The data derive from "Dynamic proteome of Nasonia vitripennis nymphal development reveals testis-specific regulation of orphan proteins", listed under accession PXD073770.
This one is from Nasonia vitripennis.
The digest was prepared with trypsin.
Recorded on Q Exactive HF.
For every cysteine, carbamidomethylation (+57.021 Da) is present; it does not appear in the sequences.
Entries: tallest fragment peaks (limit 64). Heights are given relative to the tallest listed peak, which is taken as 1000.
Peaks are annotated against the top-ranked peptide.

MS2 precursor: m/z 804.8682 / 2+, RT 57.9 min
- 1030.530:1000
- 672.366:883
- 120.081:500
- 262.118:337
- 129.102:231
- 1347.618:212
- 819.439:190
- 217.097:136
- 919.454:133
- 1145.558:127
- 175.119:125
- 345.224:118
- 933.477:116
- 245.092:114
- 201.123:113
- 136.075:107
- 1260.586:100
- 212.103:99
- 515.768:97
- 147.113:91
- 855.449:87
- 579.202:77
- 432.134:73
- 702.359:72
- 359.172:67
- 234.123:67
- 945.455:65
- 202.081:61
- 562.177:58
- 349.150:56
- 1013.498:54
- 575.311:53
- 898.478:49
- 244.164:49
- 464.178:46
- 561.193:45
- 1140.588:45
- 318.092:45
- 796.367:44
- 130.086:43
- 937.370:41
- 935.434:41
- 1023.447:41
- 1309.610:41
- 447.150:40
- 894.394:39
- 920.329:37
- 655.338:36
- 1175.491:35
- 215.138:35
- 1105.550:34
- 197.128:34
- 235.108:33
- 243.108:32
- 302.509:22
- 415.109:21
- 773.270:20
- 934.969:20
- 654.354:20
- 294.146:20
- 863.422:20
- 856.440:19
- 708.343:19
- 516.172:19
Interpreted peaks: 175.119 = y1; 345.224 = y3; 575.311 = y5; 672.366 = y6; 819.439 = y7; 933.477 = y8; 1030.530 = y9; 515.768 = y9++; 1145.558 = y10; 1260.586 = y11; 1347.618 = y12; 262.118 = b2; 349.150 = b3; 464.178 = b4; 579.202 = b5; 937.370 = b8; 654.354 = y6-H2O; 655.338 = y6-NH3; 1013.498 = y9-NH3; 245.092 = b2-NH3; 447.150 = b4-NH3; 561.193 = b5-H2O; 562.177 = b5-NH3; 773.270 = b7-NH3; 234.123 = a2; 202.081 = internal NS; 212.103 = internal PN; 318.092 = internal SDD; 359.172 = internal PNF; 432.134 = internal NSDD; 120.081 = imm. F
Proposed sequence: FNSDDPNFPTEGLR
Estimated confidence: very high
Formula: C70H101N19O25
Monoisotopic mass: 1607.7216 Da
Matched intensity: 73%
Bonds covered: 10 of 13
Precursor neutral mass: 1607.722 Da
Order not fixed by the main ion series: F1-N2, T10-E11, G12-L13